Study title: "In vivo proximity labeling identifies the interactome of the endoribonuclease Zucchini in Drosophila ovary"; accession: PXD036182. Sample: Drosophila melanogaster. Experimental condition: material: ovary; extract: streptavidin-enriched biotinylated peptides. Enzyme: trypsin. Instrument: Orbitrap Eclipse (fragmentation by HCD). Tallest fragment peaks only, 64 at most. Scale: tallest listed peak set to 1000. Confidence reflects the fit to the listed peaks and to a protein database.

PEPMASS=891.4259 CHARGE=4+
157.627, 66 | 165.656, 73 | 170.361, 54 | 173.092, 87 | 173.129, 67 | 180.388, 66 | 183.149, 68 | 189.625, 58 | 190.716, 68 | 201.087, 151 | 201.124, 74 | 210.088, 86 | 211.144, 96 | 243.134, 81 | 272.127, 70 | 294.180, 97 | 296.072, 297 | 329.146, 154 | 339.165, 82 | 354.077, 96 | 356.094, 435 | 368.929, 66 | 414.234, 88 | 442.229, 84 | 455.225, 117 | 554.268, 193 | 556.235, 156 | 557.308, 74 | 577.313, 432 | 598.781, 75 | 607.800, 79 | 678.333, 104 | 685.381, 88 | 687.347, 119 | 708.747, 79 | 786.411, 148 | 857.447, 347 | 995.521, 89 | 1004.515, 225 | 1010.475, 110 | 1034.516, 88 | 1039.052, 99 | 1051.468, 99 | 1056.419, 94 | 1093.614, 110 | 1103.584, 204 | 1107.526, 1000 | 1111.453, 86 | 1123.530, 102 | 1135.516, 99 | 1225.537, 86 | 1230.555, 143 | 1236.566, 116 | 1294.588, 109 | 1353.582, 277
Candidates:
1. IGYNPAAVAFVPISGWHGDNM[Oxidation]LEPSTNMPWFK (confidence 90%)
Mods: oxidation on M21
Molecular formula: C165H236N40O45S2
Calculated mass: 3561.6850 Da
Error: -2.9 ppm
Explained intensity: 48%
Bond coverage: 10 of 31
Residues whose order the peaks leave open: I1-A7, P12-L22, S25-M28, P29-W30, F31-K32
Fragment annotation: 173.129 is internal IS-CO, 183.149 is internal PI-CO, 201.124 is internal IS, 211.144 is internal PI, 243.134 is internal LE, 294.180 is y(2), 554.268 is y(9)²⁺, 557.308 is internal PAAVAF, 577.313 is y(4), 678.333 is internal PISGWH, 687.347 is b(7), 786.411 is b(8), 857.447 is b(9), 1004.515 is b(10), 1010.475 is y(8), 1103.584 is b(11), 1107.526 is y(9), 1230.555 is y(21)²⁺, 1236.566 is y(10)